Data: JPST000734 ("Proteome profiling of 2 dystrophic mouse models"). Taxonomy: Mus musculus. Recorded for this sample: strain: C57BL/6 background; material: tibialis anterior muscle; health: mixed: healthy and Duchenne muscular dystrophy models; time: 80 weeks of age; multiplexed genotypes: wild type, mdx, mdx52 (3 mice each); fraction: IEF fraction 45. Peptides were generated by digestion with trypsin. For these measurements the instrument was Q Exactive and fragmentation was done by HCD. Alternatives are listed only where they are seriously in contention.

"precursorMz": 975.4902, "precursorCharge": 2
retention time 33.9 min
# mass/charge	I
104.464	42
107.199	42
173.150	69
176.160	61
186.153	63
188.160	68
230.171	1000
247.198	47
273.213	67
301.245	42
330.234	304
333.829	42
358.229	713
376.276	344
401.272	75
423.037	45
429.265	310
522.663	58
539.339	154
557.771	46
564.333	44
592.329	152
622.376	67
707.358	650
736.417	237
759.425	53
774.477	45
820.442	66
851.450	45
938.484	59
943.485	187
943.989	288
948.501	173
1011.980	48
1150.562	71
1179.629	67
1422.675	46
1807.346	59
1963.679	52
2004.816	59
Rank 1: [TMT6plex]-QAYDLQSDNM[Oxidation]YK[TMT6plex]
Assignment confidence: very high
Elemental formula: C79[13C]8H134N18[15N]2O28S; Theoretical neutral mass: 1948.9606 Da; Mass error: +2.7 ppm; Intensity explained: 83%; From protein: Nebulin (Neb, A0A571BF58); Residues: 2883-2894; Organism: Mus musculus; Observed mass: 1948.966 Da
Fragment matches:
ion	m/z
intact tag	230.171
a(1)	330.234
b(1)	358.229
y(1)	376.276
a(2)	401.272
b(2)	429.265
y(2)	539.339
a(3)	564.333
b(3)	592.329
y(3)-CH4SO	622.376
b(4)	707.358
y(4)-CH4SO	736.417
b(5)	820.442
y(5)-CH4SO	851.450
y(6)-CH4SO	938.484
precursor-CH4SO 2+	943.485
precursor-CH4SO 2+ 13C	943.989
b(6)	948.501
b(8)	1150.562
y(8)-CH4SO	1179.629